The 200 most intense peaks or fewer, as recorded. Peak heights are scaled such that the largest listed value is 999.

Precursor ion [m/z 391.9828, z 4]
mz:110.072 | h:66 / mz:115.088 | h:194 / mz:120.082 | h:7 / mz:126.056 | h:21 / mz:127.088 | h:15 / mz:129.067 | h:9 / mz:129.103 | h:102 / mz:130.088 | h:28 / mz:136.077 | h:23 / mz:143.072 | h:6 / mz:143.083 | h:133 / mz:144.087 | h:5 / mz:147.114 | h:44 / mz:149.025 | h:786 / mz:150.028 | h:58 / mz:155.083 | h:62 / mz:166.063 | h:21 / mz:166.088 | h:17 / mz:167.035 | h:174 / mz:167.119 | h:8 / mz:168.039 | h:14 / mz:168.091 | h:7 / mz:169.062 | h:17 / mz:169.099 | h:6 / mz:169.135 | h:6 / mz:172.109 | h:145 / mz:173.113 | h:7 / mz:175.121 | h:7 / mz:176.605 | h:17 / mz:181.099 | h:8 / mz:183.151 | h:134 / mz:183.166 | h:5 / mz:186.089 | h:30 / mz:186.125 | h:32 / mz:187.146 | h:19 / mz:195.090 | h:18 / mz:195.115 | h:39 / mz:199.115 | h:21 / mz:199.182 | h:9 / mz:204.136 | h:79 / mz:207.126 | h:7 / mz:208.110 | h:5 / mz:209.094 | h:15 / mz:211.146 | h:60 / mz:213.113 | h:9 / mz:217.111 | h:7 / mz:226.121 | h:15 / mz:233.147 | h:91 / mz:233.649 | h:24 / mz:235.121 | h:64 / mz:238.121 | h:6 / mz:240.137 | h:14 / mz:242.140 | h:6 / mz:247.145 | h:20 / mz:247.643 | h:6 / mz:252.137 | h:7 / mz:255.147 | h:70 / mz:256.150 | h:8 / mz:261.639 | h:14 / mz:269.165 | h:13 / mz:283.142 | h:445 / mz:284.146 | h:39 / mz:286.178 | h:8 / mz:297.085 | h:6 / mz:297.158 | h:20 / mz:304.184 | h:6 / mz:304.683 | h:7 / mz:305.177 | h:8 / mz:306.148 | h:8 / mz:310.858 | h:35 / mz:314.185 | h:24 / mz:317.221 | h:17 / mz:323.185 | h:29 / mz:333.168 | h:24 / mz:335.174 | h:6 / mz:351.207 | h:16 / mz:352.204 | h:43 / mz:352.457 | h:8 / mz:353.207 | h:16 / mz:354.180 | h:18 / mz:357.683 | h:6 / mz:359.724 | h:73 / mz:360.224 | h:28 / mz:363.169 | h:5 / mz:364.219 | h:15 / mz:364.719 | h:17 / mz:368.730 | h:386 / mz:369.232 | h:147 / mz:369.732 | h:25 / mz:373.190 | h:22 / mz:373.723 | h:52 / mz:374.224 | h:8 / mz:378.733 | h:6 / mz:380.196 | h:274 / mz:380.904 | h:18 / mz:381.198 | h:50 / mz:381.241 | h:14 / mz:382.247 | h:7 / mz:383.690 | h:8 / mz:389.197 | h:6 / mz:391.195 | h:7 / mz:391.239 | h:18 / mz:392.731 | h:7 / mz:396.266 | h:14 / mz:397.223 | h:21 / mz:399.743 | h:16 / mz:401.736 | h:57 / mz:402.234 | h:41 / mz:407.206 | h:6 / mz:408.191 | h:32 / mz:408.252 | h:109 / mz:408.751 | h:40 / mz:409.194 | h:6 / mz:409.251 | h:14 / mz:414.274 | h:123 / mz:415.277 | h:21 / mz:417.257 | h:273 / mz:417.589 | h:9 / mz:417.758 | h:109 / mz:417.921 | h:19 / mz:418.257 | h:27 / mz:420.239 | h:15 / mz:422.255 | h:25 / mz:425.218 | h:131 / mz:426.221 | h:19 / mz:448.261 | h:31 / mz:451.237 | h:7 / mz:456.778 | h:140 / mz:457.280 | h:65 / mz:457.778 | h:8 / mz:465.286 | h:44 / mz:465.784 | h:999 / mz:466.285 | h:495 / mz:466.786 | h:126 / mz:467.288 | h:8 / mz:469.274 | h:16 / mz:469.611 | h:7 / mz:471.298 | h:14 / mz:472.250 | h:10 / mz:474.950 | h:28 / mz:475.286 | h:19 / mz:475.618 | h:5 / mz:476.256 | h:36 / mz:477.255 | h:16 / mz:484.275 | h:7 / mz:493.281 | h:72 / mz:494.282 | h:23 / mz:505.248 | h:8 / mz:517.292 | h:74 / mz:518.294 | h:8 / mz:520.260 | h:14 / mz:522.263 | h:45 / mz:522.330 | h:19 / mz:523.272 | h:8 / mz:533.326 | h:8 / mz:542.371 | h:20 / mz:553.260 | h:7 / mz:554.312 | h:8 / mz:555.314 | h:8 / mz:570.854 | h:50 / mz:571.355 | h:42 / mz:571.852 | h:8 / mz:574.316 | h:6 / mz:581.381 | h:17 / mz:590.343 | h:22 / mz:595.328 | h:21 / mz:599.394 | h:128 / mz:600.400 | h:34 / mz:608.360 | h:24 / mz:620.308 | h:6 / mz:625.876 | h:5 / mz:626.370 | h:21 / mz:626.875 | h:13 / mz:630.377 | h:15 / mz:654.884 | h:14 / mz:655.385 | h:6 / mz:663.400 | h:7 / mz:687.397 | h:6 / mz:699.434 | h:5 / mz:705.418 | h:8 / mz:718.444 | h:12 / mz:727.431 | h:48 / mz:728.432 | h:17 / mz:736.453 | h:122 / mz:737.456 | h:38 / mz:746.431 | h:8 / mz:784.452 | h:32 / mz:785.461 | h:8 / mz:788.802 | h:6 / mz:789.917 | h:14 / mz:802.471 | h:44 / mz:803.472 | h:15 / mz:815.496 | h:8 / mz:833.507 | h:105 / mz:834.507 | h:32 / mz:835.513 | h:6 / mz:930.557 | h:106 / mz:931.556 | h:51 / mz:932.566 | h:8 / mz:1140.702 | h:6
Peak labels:
465.784,y9++
466.285,y9++ iso1
283.142,internal PGQ
368.730,y7++
380.196,internal PGQP
417.257,y8++
115.088,a2
369.232,y7++ iso1
183.151,internal PL-CO
143.083,b2
425.218,b5
599.394,y6
466.786,y9++ iso2
414.274,y4
736.453,y7
417.758,y8++ iso1
930.557,y9
833.507,y8
129.103,y1-H2O
204.136,y2
517.292,internal PPHGK
493.281,internal PGQPL
110.072,imm. H
235.121,internal PH
155.083,internal PG
211.146,internal PL
931.556,y9 iso1
381.198,internal PGQP iso1
570.854,y11++
147.114,y1
571.355,y11++ iso1
284.146,internal PGQ iso1
195.115,internal PP
737.456,y7 iso1
310.858,y9+++
600.400,y6 iso1
186.125,y2-H2O
834.507,y8 iso1
408.191,b5-NH3
186.089,internal GQ
323.185,internal HGK
474.950,y14+++
130.088,y1-NH3
418.257,y8++ iso2
369.732,y7++ iso2
494.282,internal PGQPL iso1
397.223,a5
415.277,y4 iso1
626.370,y12-NH3++
542.371,y5
297.158,b4
426.221,b5 iso1
522.330,y10++
475.286,y14+++ iso1
380.904,y11+++
354.180,internal APGQ
195.090,internal HG
317.221,y3
420.239,internal PHGK
127.088,internal PG-CO
630.377,internal PHGKPL
226.121,internal QP
240.137,b3
396.266,y4-H2O
381.241,y11+++ iso1
654.884,y13-NH3++
626.875,y12-NH3++ iso1
269.165,a4
374.224,y15++++
932.566,y9 iso2
505.248,b6-NH3
571.852,y11++ iso2
518.294,internal PPHGK iso1
467.288,y9++ iso3
167.119,internal PP-CO
207.126,internal PH-CO
663.400,y13++
835.513,y8 iso2
1140.702,y11
407.206,b5-H2O
389.197,internal PPHG
169.099,internal AP
409.194,b5-NH3 iso1
655.385,y13-NH3++ iso1
144.087,b2 iso1
475.618,y14+++ iso2
Interpretation: AAPGQPLPPHGKPLGK
Confidence: firm
Molecular formula: C72H117N21O18
Precursor mass error: +8.6 ppm
Backbone bonds with an ion: 15 of 15
Taxon: Homo sapiens

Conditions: In terms of species, the sample is from Homo sapiens. The digesting enzyme was trypsin. The spectra were recorded with HCD fragmentation.